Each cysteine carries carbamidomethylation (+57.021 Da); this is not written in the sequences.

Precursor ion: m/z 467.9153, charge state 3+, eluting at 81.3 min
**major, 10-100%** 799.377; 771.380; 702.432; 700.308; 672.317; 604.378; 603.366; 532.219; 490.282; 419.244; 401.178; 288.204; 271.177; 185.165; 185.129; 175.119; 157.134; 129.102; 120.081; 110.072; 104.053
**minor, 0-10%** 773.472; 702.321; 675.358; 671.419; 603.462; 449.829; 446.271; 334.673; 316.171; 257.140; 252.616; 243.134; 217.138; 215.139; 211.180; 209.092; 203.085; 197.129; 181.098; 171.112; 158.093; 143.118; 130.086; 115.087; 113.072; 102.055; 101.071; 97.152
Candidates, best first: {"ERDMPAVLAMIR": "firm, 99%"}
Modifications: none | Precursor mass error: -2.0 ppm | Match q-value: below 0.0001 | Taxon: Paracoccus denitrificans | Observed mass: 1400.724 Da
Peak assignments: y1+ 175.119, y2+ 288.204, y3+ 419.244, y4+ 490.282, y5+ 603.366, y6+ 702.432, y7+ 773.472, b3+ 401.178, b4+ 532.219, b6+ 700.308, b7+ 799.377, y1-NH3+ 158.093, y2-NH3+ 271.177, a1+ 102.055, a6+ 672.317, a7+ 771.380, int AV-CO 143.118, int LA-CO 157.134, int AV 171.112, int LA 185.129, int AM 203.085, int LAM 316.171, M immonium 104.053

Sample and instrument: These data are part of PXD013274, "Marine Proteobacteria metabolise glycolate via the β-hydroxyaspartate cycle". The sample was prepared from Paracoccus denitrificans PD1222. Sample details: strain: PD1222; material: cells; time: mid-exponential phase; extract: SDS lysate, tryptic peptides (SP3). Digestion: trypsin. Acquisition was done on Q Exactive.